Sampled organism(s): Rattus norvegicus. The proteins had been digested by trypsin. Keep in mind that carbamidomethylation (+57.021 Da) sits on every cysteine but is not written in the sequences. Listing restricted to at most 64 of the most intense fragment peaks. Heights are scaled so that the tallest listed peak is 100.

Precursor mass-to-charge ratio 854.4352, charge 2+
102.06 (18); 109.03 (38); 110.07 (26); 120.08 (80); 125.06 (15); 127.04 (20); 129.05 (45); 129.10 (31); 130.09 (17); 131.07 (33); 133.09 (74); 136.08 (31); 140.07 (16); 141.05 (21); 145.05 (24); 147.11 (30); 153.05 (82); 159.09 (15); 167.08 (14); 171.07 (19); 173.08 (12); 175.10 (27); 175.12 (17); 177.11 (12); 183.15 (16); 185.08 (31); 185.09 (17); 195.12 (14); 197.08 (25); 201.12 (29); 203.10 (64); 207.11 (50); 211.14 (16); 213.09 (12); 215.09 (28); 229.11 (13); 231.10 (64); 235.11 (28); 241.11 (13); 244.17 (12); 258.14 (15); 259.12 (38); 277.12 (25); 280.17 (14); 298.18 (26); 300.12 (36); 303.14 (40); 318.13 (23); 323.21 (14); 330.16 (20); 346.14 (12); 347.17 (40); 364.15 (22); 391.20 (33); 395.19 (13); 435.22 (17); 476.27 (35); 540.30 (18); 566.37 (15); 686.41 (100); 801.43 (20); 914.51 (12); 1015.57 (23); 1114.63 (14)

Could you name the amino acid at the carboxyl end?
The residue is lysine (K).

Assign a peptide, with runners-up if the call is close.
#1 TESFEVTLDPLSLEK: 0.99

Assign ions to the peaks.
[(147.11, "y1+"), (476.27, "y4+"), (686.41, "y6+"), (801.43, "y7+"), (914.51, "y8+"), (1015.57, "y9+"), (1114.63, "y10+"), (231.10, "b2+"), (318.13, "b3+"), (129.10, "y1-H2O+"), (130.09, "y1-NH3+"), (258.14, "y2-H2O+"), (213.09, "b2-H2O+"), (300.12, "b3-H2O+"), (203.10, "a2+"), (280.17, "int PLS-H2O"), (298.18, "int PLS"), (330.16, "int EVT"), (346.14, "int ESF-H2O"), (364.15, "int ESF"), (540.30, "int PLSLE"), (102.06, "immonium E"), (120.08, "immonium F")]

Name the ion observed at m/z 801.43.
Ion: y7+. m/z: 801.43. Corresponds to the last 7 residues (DPLSLEK), charge 1+.